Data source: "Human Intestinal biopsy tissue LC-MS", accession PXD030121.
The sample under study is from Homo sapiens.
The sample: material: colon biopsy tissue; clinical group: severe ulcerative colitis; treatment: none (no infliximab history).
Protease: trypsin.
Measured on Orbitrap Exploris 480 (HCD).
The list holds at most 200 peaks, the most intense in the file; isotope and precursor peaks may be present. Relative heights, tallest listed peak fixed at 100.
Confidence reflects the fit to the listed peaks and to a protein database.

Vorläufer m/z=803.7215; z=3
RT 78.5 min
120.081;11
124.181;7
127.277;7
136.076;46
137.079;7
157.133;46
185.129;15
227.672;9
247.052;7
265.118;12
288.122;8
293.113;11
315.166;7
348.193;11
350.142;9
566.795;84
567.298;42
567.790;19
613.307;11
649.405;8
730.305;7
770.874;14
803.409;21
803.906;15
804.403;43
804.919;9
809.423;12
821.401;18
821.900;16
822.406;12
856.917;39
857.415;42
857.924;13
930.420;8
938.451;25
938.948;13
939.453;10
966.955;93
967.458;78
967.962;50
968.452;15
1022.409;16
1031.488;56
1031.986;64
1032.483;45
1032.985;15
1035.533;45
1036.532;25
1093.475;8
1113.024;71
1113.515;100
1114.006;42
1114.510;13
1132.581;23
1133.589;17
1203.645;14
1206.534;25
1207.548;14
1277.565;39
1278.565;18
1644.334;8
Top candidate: ALYEGYATVTDAPPEC(+57.02)FLTLR with a sodium ion in place of a proton (+21.982 Da); the site is not settled, probability 0.90
Protein match: Dipeptidyl peptidase 3 (DPP3, Q9NY33); Precursor neutral mass: 2408.143 Da
Peak annotations:
- 120.081: imm. F
- 136.076: imm. Y
- 137.079: imm. Y 13C
- 157.133: a_2
- 185.129: b_2
- 265.118: internal-YE-CO
- 293.113: internal-YE
- 348.193: b_3
- 566.795: y_9 2+
- 567.298: y_9 2+ 13C
- 649.405: y_5
- 770.874: y_13 2+
- 809.423: y_6
- 821.401: y_14 2+
- 821.900: y_14 2+ 13C
- 822.406: y_14 2+ 13C2
- 856.917: y_15 2+
- 857.415: y_15 2+ 13C
- 857.924: y_15 2+ 13C2
- 938.451: y_16 2+
- 938.948: y_16 2+ 13C
- 939.453: y_16 2+ 13C2
- 966.955: y_17 2+
- 967.458: y_17 2+ 13C
- 967.962: y_17 2+ 13C2
- 1031.488: y_18 2+
- 1031.986: y_18 2+ 13C
- 1032.483: y_18 2+ 13C2
- 1032.985: y_18 2+ 13C3
- 1035.533: y_8
- 1036.532: y_8 13C
- 1113.024: y_19 2+
- 1132.581: y_9
- 1133.589: y_9 13C
- 1206.534: b_11
- 1207.548: b_11 13C
- 1277.565: b_12
- 1278.565: b_12 13C